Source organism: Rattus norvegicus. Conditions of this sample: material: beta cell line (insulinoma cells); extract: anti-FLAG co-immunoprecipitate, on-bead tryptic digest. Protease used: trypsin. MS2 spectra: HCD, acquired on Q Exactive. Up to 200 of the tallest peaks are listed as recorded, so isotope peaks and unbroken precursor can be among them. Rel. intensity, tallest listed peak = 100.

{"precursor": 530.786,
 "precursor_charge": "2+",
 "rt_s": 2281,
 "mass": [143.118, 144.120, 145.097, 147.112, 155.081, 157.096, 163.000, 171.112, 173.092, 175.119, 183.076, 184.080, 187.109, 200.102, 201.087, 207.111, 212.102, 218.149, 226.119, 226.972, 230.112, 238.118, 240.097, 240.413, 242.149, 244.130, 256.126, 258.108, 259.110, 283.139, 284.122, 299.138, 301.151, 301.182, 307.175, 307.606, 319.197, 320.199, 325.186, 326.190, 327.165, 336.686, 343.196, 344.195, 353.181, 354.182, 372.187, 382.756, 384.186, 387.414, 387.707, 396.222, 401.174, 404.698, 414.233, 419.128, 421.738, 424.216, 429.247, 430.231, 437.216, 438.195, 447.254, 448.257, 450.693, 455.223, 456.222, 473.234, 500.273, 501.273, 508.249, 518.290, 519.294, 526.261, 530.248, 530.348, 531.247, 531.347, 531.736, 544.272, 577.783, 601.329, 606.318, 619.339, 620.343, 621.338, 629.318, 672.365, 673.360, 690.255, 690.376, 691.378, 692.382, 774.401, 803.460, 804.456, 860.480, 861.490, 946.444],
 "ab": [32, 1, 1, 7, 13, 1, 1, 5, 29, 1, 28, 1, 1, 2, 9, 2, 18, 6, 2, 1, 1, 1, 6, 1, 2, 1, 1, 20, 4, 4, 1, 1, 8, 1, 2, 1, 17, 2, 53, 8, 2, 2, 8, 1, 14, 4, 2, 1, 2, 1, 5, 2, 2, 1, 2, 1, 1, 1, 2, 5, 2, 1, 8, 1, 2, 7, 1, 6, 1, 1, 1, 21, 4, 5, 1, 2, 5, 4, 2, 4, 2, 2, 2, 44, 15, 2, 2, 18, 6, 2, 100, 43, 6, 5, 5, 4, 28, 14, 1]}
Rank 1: EAGIATAQTAK 0.99
PTMs: none
Elemental formula: C44H77N13O17
Theoretical neutral mass: 1059.5560 Da
Matched intensity: 74%
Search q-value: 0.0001
Protein match: Cholesin (Chlsn, Q5I0E3)
Protein positions: 77-87
Protein's organism: Rattus norvegicus
Order not fixed by the main ion series: E1-A2
Ion assignments:
690.376	y7
619.339	y6
691.378	y7 isotope
143.118	internal GI-CO
173.092	a2
860.480	y9
183.076	b2-H2O
518.290	y5
258.108	b3
672.365	y7-H2O
319.197	y3
620.343	y6 isotope
353.181	b4-H2O
861.490	y9 isotope
201.087	b2
343.196	internal GIAT
447.254	y4
301.151	internal TAQ
147.112	y1
240.097	b3-H2O
692.382	y7 2nd isotope
218.149	y2
171.112	internal GI
803.460	y8
430.231	y4-NH3
283.139	internal TAQ-H2O
519.294	y5 isotope
354.182	b4-H2O isotope
259.110	b3 isotope
804.456	y8 isotope
242.149	internal AGI
429.247	y4-H2O
320.199	y3 isotope
601.329	y6-H2O
372.187	internal ATAQ
226.119	internal ATA-H2O
200.102	internal AQ
336.686	y7-H2O^2
448.257	y4 isotope
424.216	b5-H2O
421.738	y9-H2O^2
184.080	b2-H2O isotope
144.120	internal GI-CO isotope
244.130	internal ATA
230.112	a3
301.182	y3-H2O